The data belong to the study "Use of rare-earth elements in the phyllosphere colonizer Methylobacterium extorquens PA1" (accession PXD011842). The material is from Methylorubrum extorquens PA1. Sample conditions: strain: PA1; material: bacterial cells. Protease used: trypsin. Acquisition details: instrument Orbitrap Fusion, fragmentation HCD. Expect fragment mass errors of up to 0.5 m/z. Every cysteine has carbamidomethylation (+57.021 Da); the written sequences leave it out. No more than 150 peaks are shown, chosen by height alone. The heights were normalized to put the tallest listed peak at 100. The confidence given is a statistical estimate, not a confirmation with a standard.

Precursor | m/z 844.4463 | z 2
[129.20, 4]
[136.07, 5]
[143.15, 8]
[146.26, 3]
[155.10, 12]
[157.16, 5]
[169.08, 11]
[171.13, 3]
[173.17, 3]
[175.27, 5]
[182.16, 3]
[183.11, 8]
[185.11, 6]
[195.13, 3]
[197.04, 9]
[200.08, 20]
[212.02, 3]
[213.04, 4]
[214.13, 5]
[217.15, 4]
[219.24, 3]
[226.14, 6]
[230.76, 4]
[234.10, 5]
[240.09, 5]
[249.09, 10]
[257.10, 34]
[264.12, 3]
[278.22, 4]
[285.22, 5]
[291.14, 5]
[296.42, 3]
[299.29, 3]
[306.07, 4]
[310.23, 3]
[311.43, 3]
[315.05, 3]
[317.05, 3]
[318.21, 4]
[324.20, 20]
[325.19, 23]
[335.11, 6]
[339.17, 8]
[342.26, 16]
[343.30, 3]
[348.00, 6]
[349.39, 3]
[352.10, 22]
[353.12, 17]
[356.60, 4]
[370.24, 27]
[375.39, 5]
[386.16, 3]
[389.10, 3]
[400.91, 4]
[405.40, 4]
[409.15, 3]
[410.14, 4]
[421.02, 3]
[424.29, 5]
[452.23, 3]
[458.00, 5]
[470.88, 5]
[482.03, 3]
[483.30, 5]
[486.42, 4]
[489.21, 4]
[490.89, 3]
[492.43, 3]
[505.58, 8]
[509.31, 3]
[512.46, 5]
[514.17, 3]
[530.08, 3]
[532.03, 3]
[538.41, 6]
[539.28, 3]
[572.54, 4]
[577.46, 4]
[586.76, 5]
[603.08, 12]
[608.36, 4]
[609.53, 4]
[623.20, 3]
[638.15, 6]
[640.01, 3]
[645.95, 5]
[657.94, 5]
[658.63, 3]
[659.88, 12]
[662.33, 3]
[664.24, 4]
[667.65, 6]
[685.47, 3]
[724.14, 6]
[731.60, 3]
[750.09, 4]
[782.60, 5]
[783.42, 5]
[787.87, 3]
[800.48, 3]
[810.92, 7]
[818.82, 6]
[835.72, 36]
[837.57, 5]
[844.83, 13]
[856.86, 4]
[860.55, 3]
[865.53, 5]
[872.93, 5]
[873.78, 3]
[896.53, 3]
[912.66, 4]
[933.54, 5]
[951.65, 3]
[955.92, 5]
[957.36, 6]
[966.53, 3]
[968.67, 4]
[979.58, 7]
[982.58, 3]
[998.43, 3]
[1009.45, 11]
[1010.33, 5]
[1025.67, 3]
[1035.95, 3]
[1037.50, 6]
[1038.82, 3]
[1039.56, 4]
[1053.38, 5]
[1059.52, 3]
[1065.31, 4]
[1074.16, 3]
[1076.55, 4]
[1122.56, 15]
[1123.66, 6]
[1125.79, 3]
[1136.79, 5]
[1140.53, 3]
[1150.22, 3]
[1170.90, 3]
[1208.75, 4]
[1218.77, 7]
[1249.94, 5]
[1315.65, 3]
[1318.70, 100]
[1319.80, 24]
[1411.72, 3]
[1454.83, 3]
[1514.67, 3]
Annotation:
b2-H2O: 182.16
b2-NH3: 183.11
b2: 200.08
b3-NH3: 240.09
b3: 257.10
y2: 335.11
a4: 342.26
b4-H2O: 352.10
b4: 370.24
a6: 538.41
y11++: 659.88
b7-NH3: 662.33
precursor-H2O++: 835.72
y8: 1009.45
y8 iso1: 1010.33
b11-NH3: 1076.55
y9: 1122.56
y9 iso1: 1123.66
y11: 1318.70
y11 iso1: 1319.80
Candidate peptides:
  QAGIPVIGDIEIFCR, probability 99%
Chemical formula: C75H122N20O22S
Monoisotopic mass: 1686.8763 Da
Bond coverage: 6 of 14
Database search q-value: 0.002
Taxon: Methylorubrum extorquens
Observed mass: 1686.878 Da